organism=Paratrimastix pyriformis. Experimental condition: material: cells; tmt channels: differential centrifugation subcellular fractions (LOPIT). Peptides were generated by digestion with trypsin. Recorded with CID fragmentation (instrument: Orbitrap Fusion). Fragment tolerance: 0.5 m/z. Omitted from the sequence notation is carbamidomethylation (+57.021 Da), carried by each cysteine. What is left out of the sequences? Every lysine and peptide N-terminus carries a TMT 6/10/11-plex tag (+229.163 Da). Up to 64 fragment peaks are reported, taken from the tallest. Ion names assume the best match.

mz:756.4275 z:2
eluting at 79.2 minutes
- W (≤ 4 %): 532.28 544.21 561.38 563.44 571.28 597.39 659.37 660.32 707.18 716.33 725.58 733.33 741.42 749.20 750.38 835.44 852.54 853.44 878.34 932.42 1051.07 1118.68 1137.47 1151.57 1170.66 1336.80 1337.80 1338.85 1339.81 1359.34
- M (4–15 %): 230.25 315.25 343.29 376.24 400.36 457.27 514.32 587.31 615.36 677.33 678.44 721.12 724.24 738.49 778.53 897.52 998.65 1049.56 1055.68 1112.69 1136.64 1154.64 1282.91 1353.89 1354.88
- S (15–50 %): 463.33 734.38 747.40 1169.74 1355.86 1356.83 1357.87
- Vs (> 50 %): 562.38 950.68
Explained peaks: y1+ (376.24), y2+ (463.33), y3+ (562.38), y4+ (677.33), y5+ (734.38), y6+ (897.52), y7+ (998.65), y8+ (1055.68), y9+ (1112.69), y10+ (1169.74), b1+ (343.29), b2+ (400.36), b3+ (457.27), b4+ (514.32), b5+ (615.36), b6+ (778.53), b7+ (835.44), b8+ (950.68), b9+ (1049.56), b10+ (1136.64), y4-H2O+ (659.37), y10-H2O+ (1151.57), b5-H2O+ (597.39), a1+ (315.25), a6+ (750.38), parent-H2O++ (747.40), y3+ isotope (563.44), b10+ isotope (1137.47), y10+ isotope (1170.66)
Putative peptide: LGGGTYGDVSK [0.99]
Chemical formula: C61[13C]8H112N14[15N]2O21
Intensity explained: 70%
Bonds covered: 10 of 10
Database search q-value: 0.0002
Protein's organism: Paratrimastix pyriformis
Measured neutral mass: 1510.840 Da